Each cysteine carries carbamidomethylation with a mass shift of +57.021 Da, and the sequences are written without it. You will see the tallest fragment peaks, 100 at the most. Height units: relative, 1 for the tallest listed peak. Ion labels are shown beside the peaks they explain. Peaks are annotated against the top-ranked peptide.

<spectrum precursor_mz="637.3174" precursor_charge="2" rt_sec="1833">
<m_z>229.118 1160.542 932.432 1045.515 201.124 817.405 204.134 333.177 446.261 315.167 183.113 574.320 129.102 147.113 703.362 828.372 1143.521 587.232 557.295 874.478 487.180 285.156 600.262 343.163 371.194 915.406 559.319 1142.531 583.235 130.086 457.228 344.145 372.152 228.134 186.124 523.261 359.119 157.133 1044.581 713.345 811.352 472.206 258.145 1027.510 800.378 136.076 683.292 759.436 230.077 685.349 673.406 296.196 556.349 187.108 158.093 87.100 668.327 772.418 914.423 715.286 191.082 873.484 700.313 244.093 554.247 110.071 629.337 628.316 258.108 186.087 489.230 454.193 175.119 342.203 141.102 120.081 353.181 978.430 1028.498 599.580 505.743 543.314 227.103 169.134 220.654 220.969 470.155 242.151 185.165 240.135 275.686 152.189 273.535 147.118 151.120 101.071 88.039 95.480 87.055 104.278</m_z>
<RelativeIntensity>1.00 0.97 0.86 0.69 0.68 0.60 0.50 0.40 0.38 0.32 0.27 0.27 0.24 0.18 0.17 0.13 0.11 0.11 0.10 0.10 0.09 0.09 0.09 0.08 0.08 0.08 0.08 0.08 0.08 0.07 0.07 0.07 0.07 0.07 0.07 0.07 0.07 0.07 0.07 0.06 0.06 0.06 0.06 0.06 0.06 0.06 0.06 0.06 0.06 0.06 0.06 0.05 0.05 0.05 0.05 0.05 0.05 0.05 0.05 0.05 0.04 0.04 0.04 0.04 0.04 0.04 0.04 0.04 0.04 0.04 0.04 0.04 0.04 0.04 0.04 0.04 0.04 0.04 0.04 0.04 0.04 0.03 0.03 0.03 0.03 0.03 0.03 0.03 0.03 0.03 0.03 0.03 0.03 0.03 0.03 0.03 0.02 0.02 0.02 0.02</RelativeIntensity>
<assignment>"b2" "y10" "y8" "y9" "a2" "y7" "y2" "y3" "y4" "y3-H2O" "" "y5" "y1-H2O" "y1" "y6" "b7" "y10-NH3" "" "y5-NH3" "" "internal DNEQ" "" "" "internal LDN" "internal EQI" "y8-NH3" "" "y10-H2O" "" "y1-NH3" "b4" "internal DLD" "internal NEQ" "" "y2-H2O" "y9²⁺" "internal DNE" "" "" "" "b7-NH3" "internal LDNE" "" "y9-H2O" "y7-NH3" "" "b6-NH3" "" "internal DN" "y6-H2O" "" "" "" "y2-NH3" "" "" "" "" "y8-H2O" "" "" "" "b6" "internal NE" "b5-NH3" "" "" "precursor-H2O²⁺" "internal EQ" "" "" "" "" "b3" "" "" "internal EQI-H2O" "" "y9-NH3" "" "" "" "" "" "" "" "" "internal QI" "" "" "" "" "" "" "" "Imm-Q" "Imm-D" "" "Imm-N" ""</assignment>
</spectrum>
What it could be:
* IDLDNEQIEGK (0.99)
Modified residues: none; Molecular formula: C53H88N14O22; Precursor error: +0.4 ppm; Matched intensity: 78%; Measured neutral mass: 1272.620 Da; Order taken from the database: none
Probable second peptide in the scan: LNGLNSIAAAQAK, 2+, precursor 635.86. Ions: 228.134 (b2) | 285.156 (b3) | 559.319 (y6) | 759.436 (y8) | 873.484 (y9)

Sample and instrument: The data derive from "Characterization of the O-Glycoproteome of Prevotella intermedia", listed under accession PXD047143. Sample origin: Prevotella intermedia ATCC 25611 = DSM 20706. Sample conditions: strain: ATCC 25611. Proteolysis was carried out with trypsin. The instrument in this experiment was Orbitrap Fusion Lumos.